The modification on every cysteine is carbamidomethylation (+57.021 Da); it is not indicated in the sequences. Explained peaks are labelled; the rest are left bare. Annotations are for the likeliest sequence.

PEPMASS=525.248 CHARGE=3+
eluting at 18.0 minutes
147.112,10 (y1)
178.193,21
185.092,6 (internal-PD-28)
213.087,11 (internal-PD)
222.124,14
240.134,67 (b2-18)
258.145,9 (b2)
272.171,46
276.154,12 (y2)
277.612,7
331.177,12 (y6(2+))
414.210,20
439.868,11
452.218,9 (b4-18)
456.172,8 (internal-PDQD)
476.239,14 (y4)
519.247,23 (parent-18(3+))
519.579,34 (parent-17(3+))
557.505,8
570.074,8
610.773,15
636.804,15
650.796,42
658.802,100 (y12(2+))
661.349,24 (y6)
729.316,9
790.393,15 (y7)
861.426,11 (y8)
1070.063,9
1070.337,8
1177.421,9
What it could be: {"EKPDQDAEGKAEEK": 0.99}
Mods: none; Elemental formula: C64H104N18O28; Calculated mass: 1572.7267 Da; Bonds covered: 7 of 13; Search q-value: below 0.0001; Source protein: Brain acid soluble protein 1 (BASP1, P80723); Protein positions: 56-69; Organism: Homo sapiens; Precursor neutral mass: 1572.722 Da; Order taken from the database: E1-K2, P3-D6, G9-K10, A11-E12

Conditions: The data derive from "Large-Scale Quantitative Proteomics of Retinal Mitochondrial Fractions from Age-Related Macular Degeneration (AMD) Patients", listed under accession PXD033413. The sample under study is from Homo sapiens. Conditions of this sample: material: retinal pigment epithelium, organelle-enriched fraction; clinical group: no AMD (Minnesota Grading System stage 1). Enzyme used for proteolysis: trypsin. Mass spectrometer: Orbitrap Fusion Lumos.